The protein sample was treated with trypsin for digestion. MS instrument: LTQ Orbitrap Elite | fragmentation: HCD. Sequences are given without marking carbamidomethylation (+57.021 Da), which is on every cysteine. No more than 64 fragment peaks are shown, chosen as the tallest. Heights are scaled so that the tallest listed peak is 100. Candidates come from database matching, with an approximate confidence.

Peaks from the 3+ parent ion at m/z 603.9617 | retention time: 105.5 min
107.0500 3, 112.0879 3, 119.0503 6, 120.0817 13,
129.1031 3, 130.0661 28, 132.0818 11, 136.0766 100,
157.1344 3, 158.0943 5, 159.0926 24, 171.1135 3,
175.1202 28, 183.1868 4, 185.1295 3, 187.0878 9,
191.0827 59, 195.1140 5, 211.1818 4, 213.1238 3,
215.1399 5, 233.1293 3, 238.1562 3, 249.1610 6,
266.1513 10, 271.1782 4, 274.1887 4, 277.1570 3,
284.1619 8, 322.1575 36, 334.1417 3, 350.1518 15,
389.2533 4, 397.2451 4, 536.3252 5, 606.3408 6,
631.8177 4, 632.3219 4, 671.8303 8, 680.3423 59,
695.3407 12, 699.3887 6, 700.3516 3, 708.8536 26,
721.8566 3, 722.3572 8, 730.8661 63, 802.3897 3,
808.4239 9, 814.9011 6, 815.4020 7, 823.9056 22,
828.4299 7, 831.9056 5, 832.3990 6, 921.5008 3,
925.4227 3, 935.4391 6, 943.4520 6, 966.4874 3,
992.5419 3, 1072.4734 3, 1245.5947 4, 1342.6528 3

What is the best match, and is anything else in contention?
YWTPYRDEYFTLR
Estimated confidence: confident
Competing matches: none

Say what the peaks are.
112.09 immonium R-NH3, 120.08 immonium F, 136.08 immonium Y, 158.09 y1-NH3, 159.09 immonium W, 175.12 y1, 215.14 int TL, 271.18 y2-NH3, 322.16 a2, 350.15 b2, 389.25 y3, 536.33 y4, 631.82 y9^2, 632.32 y9^2+i, 671.83 y10-NH3^2, 680.34 y10^2, 699.39 y5, 721.86 y11-H2O^2, 722.36 y11-NH3^2, 730.87 y11^2, 814.90 y12-H2O^2, 815.40 y12-H2O^2+i, 823.91 y12^2, 828.43 y6, 943.45 y7, 1245.59 y9-NH3, 1342.65 y10-NH3

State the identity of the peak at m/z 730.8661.
mz=730.8661; ion=y11^2; description=the last 11 residues (TPYRDEYFTLR), charge 2+

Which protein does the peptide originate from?
NADH dehydrogenase [ubiquinone] 1 alpha subcomplex subunit 1 (CAALFM_C205760CA, Q59T30), residues 83 to 95.

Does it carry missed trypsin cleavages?
Yes, 1: after R6.